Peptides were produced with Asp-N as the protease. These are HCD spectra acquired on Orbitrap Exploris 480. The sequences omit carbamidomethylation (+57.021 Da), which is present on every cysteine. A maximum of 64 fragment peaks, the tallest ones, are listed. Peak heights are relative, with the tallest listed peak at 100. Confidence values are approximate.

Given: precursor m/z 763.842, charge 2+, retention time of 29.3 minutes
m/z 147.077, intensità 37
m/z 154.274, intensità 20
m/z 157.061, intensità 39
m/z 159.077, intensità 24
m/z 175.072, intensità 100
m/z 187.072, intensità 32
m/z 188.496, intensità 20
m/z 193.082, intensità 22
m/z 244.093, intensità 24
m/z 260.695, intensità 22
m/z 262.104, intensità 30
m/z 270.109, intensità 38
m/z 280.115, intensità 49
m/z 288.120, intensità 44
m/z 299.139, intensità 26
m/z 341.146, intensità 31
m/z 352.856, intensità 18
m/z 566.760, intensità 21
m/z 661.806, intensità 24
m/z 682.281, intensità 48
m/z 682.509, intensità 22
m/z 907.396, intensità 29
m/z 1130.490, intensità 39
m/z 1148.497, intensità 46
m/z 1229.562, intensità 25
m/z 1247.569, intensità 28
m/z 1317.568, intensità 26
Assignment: DATAEGHPAGPGSVSSS
Assignment confidence: 90%
Competing matches: none
Theoretical neutral mass: 1525.6645 Da
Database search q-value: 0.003
Precursor neutral mass: 1525.669 Da
Residues whose order the peaks leave open: D1-A2, A4-H7, P8-G10, P11-S13
Labelled peaks: a2 (159.077), y2-H2O (175.072), b2 (187.072), y2 (193.082), y3-H2O (262.104), b3-H2O (270.109), y3 (280.115), b3 (288.120), b4-H2O (341.146), y15-H2O^2+ (661.806), b7 (682.281), b10 (907.396), b13-H2O (1130.490), b13 (1148.497), b14-H2O (1229.562), b14 (1247.569)